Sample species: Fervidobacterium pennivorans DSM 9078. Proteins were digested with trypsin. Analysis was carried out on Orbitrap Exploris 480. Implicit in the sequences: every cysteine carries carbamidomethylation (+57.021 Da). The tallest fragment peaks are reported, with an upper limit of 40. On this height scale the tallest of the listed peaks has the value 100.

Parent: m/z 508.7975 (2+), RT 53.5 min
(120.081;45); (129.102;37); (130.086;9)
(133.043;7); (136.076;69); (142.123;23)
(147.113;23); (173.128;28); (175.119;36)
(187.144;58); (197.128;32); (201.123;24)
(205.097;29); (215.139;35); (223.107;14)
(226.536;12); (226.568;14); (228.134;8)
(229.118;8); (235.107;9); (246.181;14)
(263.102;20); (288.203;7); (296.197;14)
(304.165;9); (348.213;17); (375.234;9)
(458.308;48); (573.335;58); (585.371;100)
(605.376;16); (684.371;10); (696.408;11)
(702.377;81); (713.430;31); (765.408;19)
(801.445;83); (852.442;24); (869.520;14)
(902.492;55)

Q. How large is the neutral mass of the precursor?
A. It is 1015.580 Da, since (m/z − 1.00728) × 2 gives that value.

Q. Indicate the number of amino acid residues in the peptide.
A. Residues: 9.

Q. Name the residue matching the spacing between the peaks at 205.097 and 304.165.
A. The separation is 99.068, consistent with valine (V) at residue mass 99.068.

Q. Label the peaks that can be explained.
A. 175.119: y1 +R, 375.234: y3 +TV, 585.371: y5 +PI, 713.430: y6 +Q, 869.520: y8 +GV, 205.097: b2 +FG, 304.165: b3 +V, 696.408: y6-17, 348.213: y6-18(2+), 120.081: imm(F)

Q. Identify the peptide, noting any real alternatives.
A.
#1 FGVQPITVR (good, 95%)
Looks chimeric with: ITVEDGILR (2+, m/z 508.29): 215.139: b2, 288.203: y2, 458.308: y4, 573.335: y5, 702.377: y6, 801.445: y7, 902.492: y8